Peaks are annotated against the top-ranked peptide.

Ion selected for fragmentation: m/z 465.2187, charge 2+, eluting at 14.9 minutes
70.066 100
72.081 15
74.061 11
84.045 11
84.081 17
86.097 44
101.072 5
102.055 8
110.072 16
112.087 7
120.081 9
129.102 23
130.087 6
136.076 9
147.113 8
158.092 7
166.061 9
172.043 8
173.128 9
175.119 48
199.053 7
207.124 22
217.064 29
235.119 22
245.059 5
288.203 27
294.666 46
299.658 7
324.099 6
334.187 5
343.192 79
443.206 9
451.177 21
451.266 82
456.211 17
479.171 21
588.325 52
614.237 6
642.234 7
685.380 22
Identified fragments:
* 175.12 = y1
* 288.20 = y2
* 451.27 = y3
* 588.33 = y4
* 294.67 = y4 2+
* 685.38 = y5
* 343.19 = y5 2+
* 245.06 = b2
* 479.17 = b4
* 642.23 = b5
* 158.09 = y1-NH3
* 324.10 = b3-H2O
* 217.06 = a2
* 451.18 = a4
* 614.24 = a5
* 456.21 = precursor-H2O 2+
* 207.12 = internal PH-CO
* 235.12 = internal PH
* 70.07 = imm. P
* 74.06 = imm. T
* 86.10 = imm. L/I
* 110.07 = imm. H
* 112.09 = imm. R-NH3
* 136.08 = imm. Y
Rank 1: C(+39.99)TPHYIR
How sure: 75%
Other contenders: something else (25%)

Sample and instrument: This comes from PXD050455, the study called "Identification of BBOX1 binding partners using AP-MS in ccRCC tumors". Species of origin: Homo sapiens. The study tests whether BBOX1, a carnitine-synthesis hydroxylase that is underexpressed in clear cell renal cell carcinoma, acts as a tumor suppressor. HA-tag immunoprecipitation followed by mass spectrometry was run on xenograft tumors grown from ccRCC cells with or without BBOX1 expression, to find BBOX1 binding partners. Sample conditions: material: cell-derived xenograft tumor; extract: HA-agarose immunoprecipitate, tryptic digest. Proteolytic enzyme: trypsin. MS instrument: Q Exactive HF | fragmentation: HCD.